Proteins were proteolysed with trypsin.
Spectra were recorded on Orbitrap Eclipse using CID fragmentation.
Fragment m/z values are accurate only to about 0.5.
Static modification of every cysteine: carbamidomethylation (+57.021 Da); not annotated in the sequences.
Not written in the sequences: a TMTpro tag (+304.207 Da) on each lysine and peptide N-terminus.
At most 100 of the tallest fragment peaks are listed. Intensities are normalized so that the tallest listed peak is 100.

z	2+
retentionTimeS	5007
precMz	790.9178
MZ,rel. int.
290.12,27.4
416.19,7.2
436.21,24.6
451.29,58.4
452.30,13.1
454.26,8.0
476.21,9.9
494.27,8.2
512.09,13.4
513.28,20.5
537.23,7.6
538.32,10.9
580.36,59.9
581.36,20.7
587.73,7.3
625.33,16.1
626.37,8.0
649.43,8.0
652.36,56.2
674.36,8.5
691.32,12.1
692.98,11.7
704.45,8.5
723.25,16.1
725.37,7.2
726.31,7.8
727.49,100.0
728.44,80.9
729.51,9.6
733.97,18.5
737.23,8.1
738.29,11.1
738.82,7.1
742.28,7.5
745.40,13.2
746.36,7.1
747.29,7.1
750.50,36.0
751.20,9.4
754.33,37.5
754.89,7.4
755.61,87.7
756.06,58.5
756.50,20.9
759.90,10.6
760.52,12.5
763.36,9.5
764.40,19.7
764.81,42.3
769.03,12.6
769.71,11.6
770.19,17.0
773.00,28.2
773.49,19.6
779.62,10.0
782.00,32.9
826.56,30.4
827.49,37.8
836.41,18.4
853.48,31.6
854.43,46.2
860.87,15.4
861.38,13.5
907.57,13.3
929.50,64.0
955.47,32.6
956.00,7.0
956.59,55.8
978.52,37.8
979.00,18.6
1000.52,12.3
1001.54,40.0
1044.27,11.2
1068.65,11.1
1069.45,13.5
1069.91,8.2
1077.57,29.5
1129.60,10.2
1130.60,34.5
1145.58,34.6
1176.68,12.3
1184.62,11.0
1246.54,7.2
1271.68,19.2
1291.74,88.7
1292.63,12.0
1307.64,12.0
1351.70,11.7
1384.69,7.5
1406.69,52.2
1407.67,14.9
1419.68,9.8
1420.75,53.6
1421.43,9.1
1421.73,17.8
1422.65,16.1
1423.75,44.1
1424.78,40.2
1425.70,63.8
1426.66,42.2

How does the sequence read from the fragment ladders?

With a charge of 2+, the precursor at m/z 790.9178 amounts to 1579.821 Da as a neutral molecule.

We read the y series from the C-terminus, starting from water plus a proton (19.018):
y2 290.12: +271.10 = possibly D + R (order not shown)
y 674.36: +384.24 = unidentified residues
y 745.40: +71.04 = A
y 929.50: +184.10 = possibly A + L/I, or P + S (order not shown)
y 1145.58: +216.08 = possibly D + T, or E + S (order not shown)
Delta (MH+ - last y): 435.25 = M with the terminal +304.21

b series read N-terminus first; origin at a proton (1.007):
b1 436.21: +435.20 = M with the terminal +304.21
b2 537.23: +101.02 = T
b3 652.36: +115.13 = D
b4 723.25: +70.89 = A
b5 836.41: +113.16 = L/I
b6 907.57: +71.16 = A
b7 978.52: +70.95 = A
b8 1077.57: +99.05 = V
b9 1176.68: +99.11 = V
b10 1291.74: +115.06 = D
b11 1406.69: +114.95 = D
MH+ - H2O - last b ion: 156.13 = R

Answer: the peptide is MTDALAAVVDDR, with calculated mass 1579.820 Da. Caveat: nothing in these steps tells L from I.

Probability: 99%
What each peak is: y(2) (290.12) | b(1) (436.21) | b(2) (537.23) | b(3) (652.36) | y(6) (674.36) | b(4) (723.25) | y(7) (745.40) | y(7) 13C (746.36) | precursor-H2O^2 (782.00) | b(5) (836.41) | b(6) (907.57) | y(9) (929.50) | b(7) (978.52) | b(8) (1077.57) | y(11) (1145.58) | b(9) (1176.68) | b(10) (1291.74) | b(10) 13C (1292.63) | b(11) (1406.69) | b(11) 13C (1407.67)